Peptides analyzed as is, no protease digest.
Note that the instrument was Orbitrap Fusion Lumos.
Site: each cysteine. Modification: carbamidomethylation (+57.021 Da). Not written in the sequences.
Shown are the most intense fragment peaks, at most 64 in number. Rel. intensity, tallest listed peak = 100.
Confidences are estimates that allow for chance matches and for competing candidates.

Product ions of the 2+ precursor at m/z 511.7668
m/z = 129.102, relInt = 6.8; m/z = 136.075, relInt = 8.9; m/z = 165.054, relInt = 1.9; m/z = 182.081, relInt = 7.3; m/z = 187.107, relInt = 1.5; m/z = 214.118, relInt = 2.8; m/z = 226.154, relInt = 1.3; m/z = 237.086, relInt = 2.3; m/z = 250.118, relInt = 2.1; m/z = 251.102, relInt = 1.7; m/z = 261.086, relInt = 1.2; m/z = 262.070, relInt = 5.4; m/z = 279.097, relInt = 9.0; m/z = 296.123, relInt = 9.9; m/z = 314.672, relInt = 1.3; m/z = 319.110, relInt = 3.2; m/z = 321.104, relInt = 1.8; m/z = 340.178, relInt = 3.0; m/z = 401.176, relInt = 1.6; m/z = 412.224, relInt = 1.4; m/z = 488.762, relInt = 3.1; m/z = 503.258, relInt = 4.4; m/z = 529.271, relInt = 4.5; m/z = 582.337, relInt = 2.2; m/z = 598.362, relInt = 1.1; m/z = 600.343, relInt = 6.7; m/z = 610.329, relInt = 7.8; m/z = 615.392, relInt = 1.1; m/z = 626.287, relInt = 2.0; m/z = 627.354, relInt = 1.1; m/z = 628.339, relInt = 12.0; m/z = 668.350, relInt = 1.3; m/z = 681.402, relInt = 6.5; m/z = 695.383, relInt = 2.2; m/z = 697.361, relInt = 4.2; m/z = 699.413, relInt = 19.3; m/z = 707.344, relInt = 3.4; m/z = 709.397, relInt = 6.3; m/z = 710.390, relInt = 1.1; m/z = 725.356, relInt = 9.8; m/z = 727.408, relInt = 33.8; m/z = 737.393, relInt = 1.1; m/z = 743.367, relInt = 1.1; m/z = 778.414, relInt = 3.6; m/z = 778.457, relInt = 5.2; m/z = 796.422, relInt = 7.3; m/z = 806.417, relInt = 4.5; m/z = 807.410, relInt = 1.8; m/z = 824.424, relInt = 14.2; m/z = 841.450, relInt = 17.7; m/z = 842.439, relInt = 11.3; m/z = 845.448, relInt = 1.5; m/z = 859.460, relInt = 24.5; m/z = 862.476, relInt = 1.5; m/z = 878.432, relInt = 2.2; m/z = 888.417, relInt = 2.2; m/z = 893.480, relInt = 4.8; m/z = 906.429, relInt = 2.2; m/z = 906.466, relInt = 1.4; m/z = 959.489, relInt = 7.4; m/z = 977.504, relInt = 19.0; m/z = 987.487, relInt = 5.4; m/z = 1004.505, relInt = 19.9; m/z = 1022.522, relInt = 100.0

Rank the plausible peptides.
EDRKVVNY
Match probability: 99%

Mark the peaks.
136.075 immonium Y; 182.081 y1; 279.097 y2-NH3; 296.123 y2; 314.672 b5++; 401.176 b3; 412.224 b7-H2O++; 529.271 b4; 600.343 a5; 610.329 b5-H2O; 628.339 b5; 699.413 a6; 709.397 b6-H2O; 727.408 b6; 778.457 y6; 824.424 b7-NH3; 841.450 b7; 893.480 y7; 1022.522 prec